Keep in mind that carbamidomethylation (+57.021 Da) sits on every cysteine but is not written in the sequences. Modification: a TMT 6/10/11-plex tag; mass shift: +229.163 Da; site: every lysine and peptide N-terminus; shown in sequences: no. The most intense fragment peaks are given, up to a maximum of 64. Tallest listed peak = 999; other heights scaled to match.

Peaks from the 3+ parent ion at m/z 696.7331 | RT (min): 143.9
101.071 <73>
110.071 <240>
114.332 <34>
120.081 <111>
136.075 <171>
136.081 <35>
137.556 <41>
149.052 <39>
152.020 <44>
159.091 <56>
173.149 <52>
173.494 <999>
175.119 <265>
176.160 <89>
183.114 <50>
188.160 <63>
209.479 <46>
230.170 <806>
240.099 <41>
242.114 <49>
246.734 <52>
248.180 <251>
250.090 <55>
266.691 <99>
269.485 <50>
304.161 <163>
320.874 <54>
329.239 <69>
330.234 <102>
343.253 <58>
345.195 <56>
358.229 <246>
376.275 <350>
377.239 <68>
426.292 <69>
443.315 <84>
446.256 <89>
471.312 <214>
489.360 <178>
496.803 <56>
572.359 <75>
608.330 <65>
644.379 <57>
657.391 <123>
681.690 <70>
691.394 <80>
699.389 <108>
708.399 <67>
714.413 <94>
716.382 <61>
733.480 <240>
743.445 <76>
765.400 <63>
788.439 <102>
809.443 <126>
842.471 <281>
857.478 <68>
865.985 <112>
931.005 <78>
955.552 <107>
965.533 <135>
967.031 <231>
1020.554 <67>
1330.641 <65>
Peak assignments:
- y1, 175.119
- y2++, 266.691
- y5++, 446.256
- y6, 1020.554
- y11++, 809.443
- y12++, 865.985
- b1, 358.229
- b2, 471.312
- b3, 657.391
- b4, 714.413
- b5, 842.471
- b6, 955.552
- y12-NH3++, 857.478
- a1, 330.234
- a2, 443.315
- immonium Q, 101.071
- immonium W, 159.091
- whole tag, 230.170
Top hit: QLWGQLIEETEKR, probability 99%
Modified residues: only the fixed ones; Molecular formula: C88[13C]8H156N22[15N]2O27; Precursor mass error: -0.3 ppm; Measured neutral mass: 2087.177 Da; Residues the ladder does not order: E9-E11

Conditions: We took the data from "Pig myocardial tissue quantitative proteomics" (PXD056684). The sample was sourced from Sus scrofa domesticus. Sample conditions: strain: Large White; material: myocardial tissue. Protein digestion was performed with trypsin. MS/MS on Orbitrap Fusion, fragmentation by HCD.